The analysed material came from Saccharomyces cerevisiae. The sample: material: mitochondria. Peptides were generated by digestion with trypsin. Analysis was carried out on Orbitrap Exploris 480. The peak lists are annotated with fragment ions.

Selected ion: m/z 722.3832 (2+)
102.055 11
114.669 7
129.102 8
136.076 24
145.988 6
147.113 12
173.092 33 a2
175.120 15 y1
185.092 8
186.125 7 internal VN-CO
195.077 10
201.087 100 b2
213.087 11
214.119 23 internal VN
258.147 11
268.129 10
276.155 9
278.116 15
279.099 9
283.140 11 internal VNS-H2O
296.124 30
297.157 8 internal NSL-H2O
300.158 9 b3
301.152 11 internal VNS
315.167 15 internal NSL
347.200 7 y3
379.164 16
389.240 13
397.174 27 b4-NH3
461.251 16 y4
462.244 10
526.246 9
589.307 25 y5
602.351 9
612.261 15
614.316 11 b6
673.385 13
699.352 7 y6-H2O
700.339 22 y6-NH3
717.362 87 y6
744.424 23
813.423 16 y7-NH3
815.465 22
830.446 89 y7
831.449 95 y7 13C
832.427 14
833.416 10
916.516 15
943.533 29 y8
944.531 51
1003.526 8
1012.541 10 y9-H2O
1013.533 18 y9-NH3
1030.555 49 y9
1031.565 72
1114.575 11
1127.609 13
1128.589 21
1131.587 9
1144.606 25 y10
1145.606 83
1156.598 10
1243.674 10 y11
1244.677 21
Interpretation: AQ(deam)VNSLIQQNTAR (98%)
Modifications: deamidation on Q2 | Theoretical neutral mass: 1442.7478 Da | Explained intensity: 54% | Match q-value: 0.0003 | Protein match: Mitochondrial escape protein 2 (YME2, P32843) | Taxon: Saccharomyces cerevisiae